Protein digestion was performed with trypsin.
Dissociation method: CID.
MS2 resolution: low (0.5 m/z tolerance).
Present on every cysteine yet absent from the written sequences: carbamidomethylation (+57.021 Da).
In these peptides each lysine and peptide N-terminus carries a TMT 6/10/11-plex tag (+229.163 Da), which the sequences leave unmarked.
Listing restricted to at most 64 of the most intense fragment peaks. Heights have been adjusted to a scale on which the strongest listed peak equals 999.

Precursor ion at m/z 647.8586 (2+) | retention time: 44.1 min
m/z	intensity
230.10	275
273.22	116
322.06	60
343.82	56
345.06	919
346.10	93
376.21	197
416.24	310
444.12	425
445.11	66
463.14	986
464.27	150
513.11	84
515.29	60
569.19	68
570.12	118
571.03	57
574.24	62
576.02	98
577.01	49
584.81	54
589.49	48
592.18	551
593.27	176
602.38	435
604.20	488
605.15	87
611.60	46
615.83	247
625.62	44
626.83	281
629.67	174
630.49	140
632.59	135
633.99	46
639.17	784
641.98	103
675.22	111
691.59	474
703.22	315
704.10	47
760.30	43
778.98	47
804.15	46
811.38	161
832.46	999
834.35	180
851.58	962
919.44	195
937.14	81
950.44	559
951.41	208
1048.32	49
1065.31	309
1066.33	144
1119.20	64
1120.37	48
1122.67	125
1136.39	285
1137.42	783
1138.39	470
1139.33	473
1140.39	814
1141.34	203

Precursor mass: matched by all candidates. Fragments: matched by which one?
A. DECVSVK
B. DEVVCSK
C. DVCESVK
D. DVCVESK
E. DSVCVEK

Option D: DVCVESK.

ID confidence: 99%
Labelled peaks: [(345.06, "b1"), (376.21, "y1"), (416.24, "a2"), (444.12, "b2"), (463.14, "y2"), (464.27, "y2 iso1"), (574.24, "y3-H2O"), (576.02, "a3"), (592.18, "y3"), (593.27, "y3 iso1"), (604.20, "b3"), (605.15, "b3 iso1"), (639.17, "precursor-H2O(2+)"), (691.59, "y4"), (703.22, "b4"), (704.10, "b4 iso1"), (832.46, "b5"), (834.35, "y5-NH3"), (851.58, "y5"), (919.44, "b6"), (950.44, "y6"), (951.41, "y6 iso1")]